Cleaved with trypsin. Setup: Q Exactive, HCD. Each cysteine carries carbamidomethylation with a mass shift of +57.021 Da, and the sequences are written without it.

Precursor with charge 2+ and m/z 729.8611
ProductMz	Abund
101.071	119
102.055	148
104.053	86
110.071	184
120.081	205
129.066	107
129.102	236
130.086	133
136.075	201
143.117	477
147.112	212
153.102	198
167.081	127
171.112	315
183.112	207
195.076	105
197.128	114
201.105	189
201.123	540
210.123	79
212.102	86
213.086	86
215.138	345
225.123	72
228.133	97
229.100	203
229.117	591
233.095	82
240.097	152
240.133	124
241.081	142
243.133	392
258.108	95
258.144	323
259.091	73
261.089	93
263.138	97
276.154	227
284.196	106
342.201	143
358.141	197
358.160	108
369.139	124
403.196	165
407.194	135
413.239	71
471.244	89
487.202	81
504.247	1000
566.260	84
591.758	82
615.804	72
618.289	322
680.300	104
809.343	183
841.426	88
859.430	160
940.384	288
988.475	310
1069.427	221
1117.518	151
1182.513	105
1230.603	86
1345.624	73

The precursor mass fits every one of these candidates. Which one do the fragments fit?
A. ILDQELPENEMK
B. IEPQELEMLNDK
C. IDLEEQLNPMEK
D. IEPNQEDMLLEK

IDLEEQLNPMEK, labeled C.

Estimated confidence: firm, 99%
Interpreted peaks: 147.11 (y1), 276.15 (y2), 407.19 (y3), 504.25 (y4), 618.29 (y5), 859.43 (y7), 988.48 (y8), 1117.52 (y9), 1230.60 (y10), 615.80 (y10^2), 1345.62 (y11), 229.12 (b2), 342.20 (b3), 471.24 (b4), 841.43 (b7), 129.10 (y1-18), 130.09 (y1-17), 258.14 (y2-18), 201.12 (a2), 201.11 (int PM-28), 212.10 (int NP), 215.14 (int LE-28), 225.12 (int LE-18), 228.13 (int LN), 229.10 (int PM), 233.10 (int ME-28), 240.10 (int EQ-18), 241.08 (int EE-18), 243.13 (int LE), 258.11 (int EQ), 259.09 (int EE), 261.09 (int ME), 358.14 (int PME), 358.16 (int DLE), 487.20 (int DLEE), 101.07 (imm Q), 102.06 (imm E), 104.05 (imm M)